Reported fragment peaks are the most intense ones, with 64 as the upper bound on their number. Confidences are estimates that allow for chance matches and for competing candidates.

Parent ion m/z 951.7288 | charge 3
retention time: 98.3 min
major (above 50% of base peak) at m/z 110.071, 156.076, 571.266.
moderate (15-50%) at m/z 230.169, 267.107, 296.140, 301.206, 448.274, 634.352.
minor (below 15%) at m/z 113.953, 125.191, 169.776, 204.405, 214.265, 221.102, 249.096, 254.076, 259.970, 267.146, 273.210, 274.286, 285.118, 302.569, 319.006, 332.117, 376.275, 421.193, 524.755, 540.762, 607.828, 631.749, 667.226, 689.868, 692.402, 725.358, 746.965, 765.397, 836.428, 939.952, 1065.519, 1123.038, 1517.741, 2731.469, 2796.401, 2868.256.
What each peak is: y1 at 156.076 | y2 at 285.118 | b1 at 301.206 | b2 at 448.274 | b3 at 634.352 | b4 at 765.397 | b5 at 836.428 | b11^2+ at 725.358 | y2-H2O at 267.107 | a1 at 273.210 | H immonium at 110.071 | whole tag at 230.169
Leading candidate: (+229.16)-AFWMAIGGDRDEIEGLS(+79.97)S(+79.97)DEEH
Confidence: fairly confident
Not ruled out: none found
Modified residues: a TMT 6/10/11-plex tag on the N-terminus, phosphorylation on S17 and phosphorylation on S18 | Theoretical neutral mass: 2852.1605 Da | Mass error: +1.4 ppm | Backbone bonds with an ion: 8 of 21 | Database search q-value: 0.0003 | Source protein: Alpha- and gamma-adaptin-binding protein p34 (AAGAB, Q6PD74) | Location: 294-315 | Taxon: Homo sapiens | Measured neutral mass: 2852.165 Da

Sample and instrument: Sample from Homo sapiens. Sample conditions: material: biliary tract cancer cells; strain: KKU-100; time: 15 min; extract: Fe(III)-IMAC phosphopeptide enrichment. The sample was digested using trypsin. Measurements were performed with Q Exactive as the instrument.